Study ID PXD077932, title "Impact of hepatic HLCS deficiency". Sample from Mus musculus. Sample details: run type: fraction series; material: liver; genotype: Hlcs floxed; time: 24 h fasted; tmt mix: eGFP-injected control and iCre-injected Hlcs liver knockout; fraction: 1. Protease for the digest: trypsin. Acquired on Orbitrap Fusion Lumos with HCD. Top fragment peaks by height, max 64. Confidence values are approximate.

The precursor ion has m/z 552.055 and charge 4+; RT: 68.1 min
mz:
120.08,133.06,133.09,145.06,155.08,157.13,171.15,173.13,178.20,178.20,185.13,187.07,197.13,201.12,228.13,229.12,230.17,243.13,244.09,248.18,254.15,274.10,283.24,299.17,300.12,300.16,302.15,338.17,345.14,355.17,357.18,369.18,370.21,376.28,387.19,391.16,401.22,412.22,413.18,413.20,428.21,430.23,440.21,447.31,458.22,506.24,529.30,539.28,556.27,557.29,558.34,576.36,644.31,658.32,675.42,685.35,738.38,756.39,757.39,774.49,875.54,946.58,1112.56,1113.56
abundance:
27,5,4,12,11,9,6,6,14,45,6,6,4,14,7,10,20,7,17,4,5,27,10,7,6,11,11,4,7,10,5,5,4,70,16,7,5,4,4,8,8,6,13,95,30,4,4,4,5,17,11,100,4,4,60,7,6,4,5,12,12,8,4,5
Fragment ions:
376.28,y1 +K(+229.16)
447.31,y2 +A
576.36,y3 +E
675.42,y4 +V
774.49,y5 +V
875.54,y6 +T
946.58,y7 +A
145.06,b2 +SG
274.10,b3 +E
387.19,b4 +L
458.22,b5 +A
557.29,b6 +V
685.35,b7 +Q
756.39,b8 +A
1112.56,b11 +LDQ
558.34,y3-H2O
369.18,b4-H2O
440.21,b5-H2O
539.28,b6-H2O
738.38,b8-H2O
430.23,a5
529.30,a6
157.13,internal-LA-CO
173.13,internal-TV-CO
185.13,internal-LA
187.07,internal-GE
201.12,internal-TV
228.13,internal-VQ
229.12,internal-LD
243.13,internal-EL
244.09,internal-DQ
299.17,internal-AVQ
300.16,internal-GEL
357.18,internal-LDQ
370.21,internal-AVQA
391.16,internal-DQF
428.21,internal-QALD
120.08,imm(F)
230.17,cleaved tag
1113.56,b11 13C
Plausible peptides:
* SGELAVQALDQFATVVEAK(+229.16) (high)
Modified residues: a TMT 6/10/11-plex tag on K19; Theoretical neutral mass: 2204.1892 Da; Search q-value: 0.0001; Protein match: Very long-chain specific acyl-CoA dehydrogenase, mitochondrial (Acadvl, P50544); Protein positions: 533-551; Organism: Mus musculus; Neutral mass: 2204.191 Da; Order not shown by the fragments: S1-G2, L9-Q11